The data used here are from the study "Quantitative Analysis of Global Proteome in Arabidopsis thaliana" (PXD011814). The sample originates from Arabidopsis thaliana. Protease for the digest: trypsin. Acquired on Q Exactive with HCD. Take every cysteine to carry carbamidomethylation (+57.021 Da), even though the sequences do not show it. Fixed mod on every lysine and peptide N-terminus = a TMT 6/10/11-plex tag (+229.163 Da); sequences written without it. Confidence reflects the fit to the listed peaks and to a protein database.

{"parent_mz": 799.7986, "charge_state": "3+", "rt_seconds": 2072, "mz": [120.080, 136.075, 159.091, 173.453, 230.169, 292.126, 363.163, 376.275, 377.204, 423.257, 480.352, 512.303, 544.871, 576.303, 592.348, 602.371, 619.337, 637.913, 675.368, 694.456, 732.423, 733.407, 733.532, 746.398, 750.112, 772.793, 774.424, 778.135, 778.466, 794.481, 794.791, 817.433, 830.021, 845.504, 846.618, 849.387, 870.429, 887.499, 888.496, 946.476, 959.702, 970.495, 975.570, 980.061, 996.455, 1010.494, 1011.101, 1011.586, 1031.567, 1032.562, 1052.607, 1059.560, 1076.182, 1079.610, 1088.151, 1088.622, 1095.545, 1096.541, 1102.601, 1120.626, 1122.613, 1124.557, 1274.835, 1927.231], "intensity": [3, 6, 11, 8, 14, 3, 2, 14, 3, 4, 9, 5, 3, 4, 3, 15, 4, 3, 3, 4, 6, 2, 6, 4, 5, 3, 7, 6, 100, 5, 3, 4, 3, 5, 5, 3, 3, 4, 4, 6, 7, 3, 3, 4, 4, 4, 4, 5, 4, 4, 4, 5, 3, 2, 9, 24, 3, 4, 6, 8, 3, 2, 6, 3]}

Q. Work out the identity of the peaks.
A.
| m/z | ion |
|---|---|
| 136.075 | immonium Y |
| 159.091 | immonium W |
| 230.169 | whole tag |
| 363.163 | int AQY |
| 376.275 | y_1 |
| 377.204 | b_1 |
| 480.352 | y_4^2+ |
| 512.303 | b_3-CH4SO |
| 544.871 | y_5^2+ |
| 576.303 | b_3 |
| 637.913 | y_6^2+ |
| 675.368 | b_4-CH4SO |
| 694.456 | y_7^2+ |
| 733.532 | y_2 |
| 746.398 | b_5-CH4SO |
| 778.466 | precursor-CH4SO^3+ |
| 830.021 | y_10^2+ |
| 846.618 | y_3 |
| 946.476 | b_7-CH4SO |
| 959.702 | y_4 |
| 975.570 | y_12^2+ |
| 1010.494 | b_7 |
| 1011.101 | y_13^2+ |
| 1059.560 | b_8-CH4SO |
| 1274.835 | y_6 |

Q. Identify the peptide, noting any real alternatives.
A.
1) M[Oxidation]AQYAAELWELLKK (99%)